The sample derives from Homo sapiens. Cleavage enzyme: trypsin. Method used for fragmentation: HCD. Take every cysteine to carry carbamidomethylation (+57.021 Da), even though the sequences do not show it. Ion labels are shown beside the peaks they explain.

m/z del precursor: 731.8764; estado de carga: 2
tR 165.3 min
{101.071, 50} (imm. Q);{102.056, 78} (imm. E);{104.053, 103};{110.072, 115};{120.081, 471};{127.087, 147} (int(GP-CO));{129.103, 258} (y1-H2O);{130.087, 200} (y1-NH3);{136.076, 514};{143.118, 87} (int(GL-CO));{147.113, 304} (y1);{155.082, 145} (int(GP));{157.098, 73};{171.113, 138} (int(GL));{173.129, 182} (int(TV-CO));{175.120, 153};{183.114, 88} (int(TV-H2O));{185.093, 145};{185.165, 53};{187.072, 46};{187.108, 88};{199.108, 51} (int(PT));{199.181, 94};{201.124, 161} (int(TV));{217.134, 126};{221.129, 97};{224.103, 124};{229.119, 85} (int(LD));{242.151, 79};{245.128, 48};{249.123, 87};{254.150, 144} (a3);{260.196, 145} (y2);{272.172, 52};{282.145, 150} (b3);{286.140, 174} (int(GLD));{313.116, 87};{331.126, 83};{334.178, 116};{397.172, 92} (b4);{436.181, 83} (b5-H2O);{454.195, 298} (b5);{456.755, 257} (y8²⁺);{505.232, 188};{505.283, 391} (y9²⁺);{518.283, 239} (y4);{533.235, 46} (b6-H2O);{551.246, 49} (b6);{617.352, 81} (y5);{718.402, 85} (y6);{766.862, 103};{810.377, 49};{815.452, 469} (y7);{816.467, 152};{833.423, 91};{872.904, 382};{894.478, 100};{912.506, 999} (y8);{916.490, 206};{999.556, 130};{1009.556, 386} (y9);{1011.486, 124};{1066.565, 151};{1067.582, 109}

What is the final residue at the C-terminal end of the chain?
Lysine (K).

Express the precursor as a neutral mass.
The neutral mass is 1461.738 Da, from (m/z − 1.00728) × 2.

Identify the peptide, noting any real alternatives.
[-17.0265]-QGLDGPPPTVEELK, probability 0.99

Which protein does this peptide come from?
Tumor necrosis factor alpha-induced protein 2 (TNFAIP2, Q03169), residues 70 to 83.

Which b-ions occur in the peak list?
b3, b4, b5 and b6.

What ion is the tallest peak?
For m/z 912.506, the assignment is y8: the last 8 residues (PPTVEELK), charge 1+.

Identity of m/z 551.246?
m/z 551.246 is b6: the first 6 residues (QGLDGP), charge 1+.